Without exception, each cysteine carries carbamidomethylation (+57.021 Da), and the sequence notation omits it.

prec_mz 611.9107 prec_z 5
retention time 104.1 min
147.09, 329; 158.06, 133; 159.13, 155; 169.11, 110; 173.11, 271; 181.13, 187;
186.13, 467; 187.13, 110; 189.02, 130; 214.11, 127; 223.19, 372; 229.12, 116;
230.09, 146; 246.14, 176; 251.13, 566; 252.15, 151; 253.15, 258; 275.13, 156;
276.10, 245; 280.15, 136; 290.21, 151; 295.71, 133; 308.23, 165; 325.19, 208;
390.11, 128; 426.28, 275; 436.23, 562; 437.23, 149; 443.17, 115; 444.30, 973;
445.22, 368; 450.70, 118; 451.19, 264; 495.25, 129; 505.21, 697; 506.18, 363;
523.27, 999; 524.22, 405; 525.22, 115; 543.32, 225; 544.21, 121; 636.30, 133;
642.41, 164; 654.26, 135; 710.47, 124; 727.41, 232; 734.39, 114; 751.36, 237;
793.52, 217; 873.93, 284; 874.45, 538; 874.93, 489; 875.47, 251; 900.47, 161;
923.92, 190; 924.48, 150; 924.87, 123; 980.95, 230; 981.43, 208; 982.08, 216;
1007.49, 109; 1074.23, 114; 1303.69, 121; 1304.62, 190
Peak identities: {"147.09": "y1 +K", "246.14": "y2 +V", "444.30": "y4 +PT", "543.32": "y5 +V", "642.41": "y6 +V", "873.93": "y14 2+", "923.92": "y15 2+ +V", "980.95": "y16 2+ +N", "654.26": "y16 3+", "251.13": "b2 +HL", "308.23": "b3 +G", "436.23": "b4 +Q", "523.27": "b5 +S", "636.30": "b6 +L", "751.36": "b7 +D", "229.12": "y2-NH3", "426.28": "y4-H2O", "290.21": "b3-H2O", "505.21": "b5-H2O", "734.39": "b7-NH3", "793.52": "b14-H2O 2+", "223.19": "a2", "280.15": "a3", "495.25": "a5", "159.13": "immonium W", "437.23": "b4 isotope", "445.22": "y4 isotope", "524.22": "b5 isotope"}
Match: HLGQSLDCNANVYMRPWENKVVPTVK (very high, 99%)
Mods: only the fixed ones | Calculated mass: 3054.5168 Da | Precursor error: +0.1 ppm | Matched intensity: 55% | Cleavages seen: 14 of 25 | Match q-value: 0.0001 | From protein: Kininogen-1 (Kng1, O08677) | Residues: 343-368 | Neutral mass: 3054.517 Da

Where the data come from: Species of origin: Mus musculus. Peptides were generated by digestion with trypsin. Expect fragment mass errors of up to 0.5 m/z.